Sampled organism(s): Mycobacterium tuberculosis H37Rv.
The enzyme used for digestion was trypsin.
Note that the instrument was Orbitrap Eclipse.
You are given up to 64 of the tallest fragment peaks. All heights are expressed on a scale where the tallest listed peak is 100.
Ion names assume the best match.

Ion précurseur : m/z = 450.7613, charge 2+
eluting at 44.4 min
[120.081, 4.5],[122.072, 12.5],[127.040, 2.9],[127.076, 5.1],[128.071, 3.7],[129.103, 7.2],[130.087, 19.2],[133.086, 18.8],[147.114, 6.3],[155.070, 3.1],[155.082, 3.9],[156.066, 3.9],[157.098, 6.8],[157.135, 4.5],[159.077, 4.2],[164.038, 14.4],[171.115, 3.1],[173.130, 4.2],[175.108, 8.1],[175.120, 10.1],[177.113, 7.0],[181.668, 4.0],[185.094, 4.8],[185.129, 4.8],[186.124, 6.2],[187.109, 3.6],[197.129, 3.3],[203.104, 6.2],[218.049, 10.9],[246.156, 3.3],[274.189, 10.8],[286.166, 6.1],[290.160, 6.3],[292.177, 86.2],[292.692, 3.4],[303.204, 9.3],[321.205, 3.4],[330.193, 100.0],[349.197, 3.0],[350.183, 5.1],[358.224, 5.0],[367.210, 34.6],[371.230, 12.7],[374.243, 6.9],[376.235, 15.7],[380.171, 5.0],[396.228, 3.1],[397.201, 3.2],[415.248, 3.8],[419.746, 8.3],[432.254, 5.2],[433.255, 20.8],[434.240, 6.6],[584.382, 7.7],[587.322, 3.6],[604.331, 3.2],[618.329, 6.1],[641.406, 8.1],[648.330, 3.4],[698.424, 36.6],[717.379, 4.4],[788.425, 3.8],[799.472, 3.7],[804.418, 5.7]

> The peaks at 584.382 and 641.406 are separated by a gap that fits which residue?
The gap comes to 57.024. The residue that fits is glycine (G), residue mass 57.021.

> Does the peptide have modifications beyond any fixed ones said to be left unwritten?
Negative.

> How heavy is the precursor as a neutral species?
899.508 Da, calculated as (m/z − 1.00728) × 2.

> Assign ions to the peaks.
{"y1 +K": 147.114, "y3 +GV": 303.204, "y4 +A": 374.243, "y6 +PL": 584.382, "y6^2": 292.692, "y7 +G": 641.406, "y7^2": 321.205, "y8 +G": 698.424, "y9 +T": 799.472, "b2 +TT": 203.104, "y1-18": 129.103, "y1-17": 130.087, "b2-18": 185.094, "a2": 175.108}

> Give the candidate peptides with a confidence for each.
TTGGPLAGVK (very high)

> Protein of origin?
Alpha-methylacyl-CoA racemase (far, I6Y8Y0), residues 2 to 11.